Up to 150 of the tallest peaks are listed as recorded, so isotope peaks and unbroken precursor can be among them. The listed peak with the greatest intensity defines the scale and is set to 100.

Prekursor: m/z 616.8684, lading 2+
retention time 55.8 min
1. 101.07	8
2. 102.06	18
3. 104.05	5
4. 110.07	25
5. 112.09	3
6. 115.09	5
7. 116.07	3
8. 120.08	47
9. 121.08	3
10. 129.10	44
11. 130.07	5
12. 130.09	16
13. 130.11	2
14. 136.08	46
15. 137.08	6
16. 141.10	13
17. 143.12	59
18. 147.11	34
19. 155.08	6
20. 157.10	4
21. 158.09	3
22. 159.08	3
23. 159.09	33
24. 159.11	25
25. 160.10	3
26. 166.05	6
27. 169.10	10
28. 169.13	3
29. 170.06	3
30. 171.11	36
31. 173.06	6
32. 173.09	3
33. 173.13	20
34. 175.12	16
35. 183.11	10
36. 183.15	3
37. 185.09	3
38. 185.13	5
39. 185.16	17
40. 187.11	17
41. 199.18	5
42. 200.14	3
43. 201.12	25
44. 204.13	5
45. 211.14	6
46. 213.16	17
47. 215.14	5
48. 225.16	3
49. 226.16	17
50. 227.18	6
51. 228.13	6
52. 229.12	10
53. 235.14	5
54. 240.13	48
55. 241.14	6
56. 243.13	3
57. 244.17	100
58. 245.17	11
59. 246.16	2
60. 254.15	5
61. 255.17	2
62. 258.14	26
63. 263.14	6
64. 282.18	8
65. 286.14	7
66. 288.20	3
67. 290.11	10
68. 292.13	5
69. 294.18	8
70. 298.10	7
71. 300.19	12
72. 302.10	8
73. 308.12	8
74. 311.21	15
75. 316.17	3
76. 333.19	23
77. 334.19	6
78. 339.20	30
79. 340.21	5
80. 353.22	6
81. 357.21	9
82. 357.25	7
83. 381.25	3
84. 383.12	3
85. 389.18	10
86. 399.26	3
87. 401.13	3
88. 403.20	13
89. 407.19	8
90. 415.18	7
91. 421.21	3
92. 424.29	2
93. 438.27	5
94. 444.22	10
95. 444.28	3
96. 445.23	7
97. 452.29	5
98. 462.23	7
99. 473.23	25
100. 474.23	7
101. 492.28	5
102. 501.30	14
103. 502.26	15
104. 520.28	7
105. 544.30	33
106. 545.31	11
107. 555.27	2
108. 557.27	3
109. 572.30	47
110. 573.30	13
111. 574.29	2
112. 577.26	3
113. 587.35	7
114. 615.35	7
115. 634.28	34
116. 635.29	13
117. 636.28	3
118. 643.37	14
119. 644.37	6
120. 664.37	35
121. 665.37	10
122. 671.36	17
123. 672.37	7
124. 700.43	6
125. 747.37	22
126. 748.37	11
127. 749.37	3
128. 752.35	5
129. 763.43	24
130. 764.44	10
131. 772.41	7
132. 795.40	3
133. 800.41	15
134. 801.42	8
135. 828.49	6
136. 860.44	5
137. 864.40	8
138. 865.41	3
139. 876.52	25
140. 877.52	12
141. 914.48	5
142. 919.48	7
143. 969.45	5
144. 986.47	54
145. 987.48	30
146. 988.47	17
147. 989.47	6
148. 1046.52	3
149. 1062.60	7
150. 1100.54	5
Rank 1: GLSVLVYGSIPK (secure, 99%)
Elemental formula: C58H97N13O16
Error: +3.7 ppm
Explained intensity: 38%
Backbone bonds with an ion: 10 of 11
Measured neutral mass: 1231.722 Da
Order not fixed by the main ion series: G1-L2
Fragment assignments: y1-H2O = 129.10; y1-NH3 = 130.09; y1-H2O 13C = 130.11; Y immonium = 136.08; Y immonium 13C = 137.08; a2 = 143.12; y1 = 147.11; b2 = 171.11; y2-H2O = 226.16; b3-H2O = 240.13; b3-H2O 13C = 241.14; y2 = 244.17; y2 13C = 245.17; b3 = 258.14; LSV-H2O internal = 282.18; YGS-H2O internal = 290.11; LSV internal = 300.19; YGS internal = 308.12; b4-H2O = 339.20; b4-H2O 13C = 340.21; b4 = 357.21; y3 = 357.25; SVLV internal = 399.26; VYGS internal = 407.19; YGSI internal = 421.21; y4 = 444.28; b5-H2O = 452.29; y5 = 501.30; y6 = 664.37; y6 13C = 665.37; y7 = 763.43; y7 13C = 764.44; y8 = 876.52; y8 13C = 877.52

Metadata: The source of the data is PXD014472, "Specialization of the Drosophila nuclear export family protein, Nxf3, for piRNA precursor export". Organism: Drosophila melanogaster. Sample details: strain: w1118; material: ovary; genotype: wild type (control); time: 3-5 days old; treatment: Nxf3 immunoprecipitation; extract: anti-Nxf3 immunoprecipitate, on-bead trypsin digest. Proteins were proteolysed with trypsin. Spectra from Q Exactive HF, fragmentation method HCD.